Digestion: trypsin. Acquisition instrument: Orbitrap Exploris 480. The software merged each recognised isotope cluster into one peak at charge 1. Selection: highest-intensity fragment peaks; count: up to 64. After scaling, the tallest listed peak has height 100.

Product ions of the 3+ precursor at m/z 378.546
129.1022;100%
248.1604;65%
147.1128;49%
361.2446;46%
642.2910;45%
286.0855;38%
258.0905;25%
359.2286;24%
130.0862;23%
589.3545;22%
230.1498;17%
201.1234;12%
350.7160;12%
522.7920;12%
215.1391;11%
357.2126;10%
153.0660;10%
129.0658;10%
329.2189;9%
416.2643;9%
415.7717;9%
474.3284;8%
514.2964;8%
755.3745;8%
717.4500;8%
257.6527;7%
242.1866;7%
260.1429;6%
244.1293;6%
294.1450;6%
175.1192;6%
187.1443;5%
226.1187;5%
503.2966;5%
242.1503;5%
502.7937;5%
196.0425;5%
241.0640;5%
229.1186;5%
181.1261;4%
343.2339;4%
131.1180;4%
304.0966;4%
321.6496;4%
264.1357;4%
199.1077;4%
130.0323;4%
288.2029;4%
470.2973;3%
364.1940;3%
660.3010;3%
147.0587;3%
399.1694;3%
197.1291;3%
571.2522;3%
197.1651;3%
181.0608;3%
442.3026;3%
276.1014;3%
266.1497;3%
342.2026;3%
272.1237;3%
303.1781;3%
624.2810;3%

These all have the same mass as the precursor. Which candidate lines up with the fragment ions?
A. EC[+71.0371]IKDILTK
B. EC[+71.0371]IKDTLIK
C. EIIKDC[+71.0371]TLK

Best fit: A
Matched b and y ions per candidate: 12 for A, 10 for B and 4 for C.

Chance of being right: 90%
What each peak is:
147.1128 y1
248.1604 y2
361.2446 y3
181.1261 y3^2
474.3284 y4
589.3545 y5
717.4500 y6
359.2286 y6^2
415.7717 y7^2
502.7937 y8^2
304.0966 b2
660.3010 b5
129.1022 y1-H2O
130.0862 y1-NH3
230.1498 y2-H2O
343.2339 y3-H2O
350.7160 y6-NH3^2
286.0855 b2-H2O
399.1694 b3-H2O
264.1357 b4-H2O^2
642.2910 b5-H2O
321.6496 b5-H2O^2
755.3745 b6-H2O
276.1014 a2
187.1443 LT-CO internal
197.1291 LT-H2O internal
201.1234 DI-CO internal
215.1391 LT internal
229.1186 DI internal
242.1866 IK internal
244.1293 KD internal
342.2026 DIL internal
357.2126 IKD internal
470.2973 IKDI internal
503.2966 y8^2 13C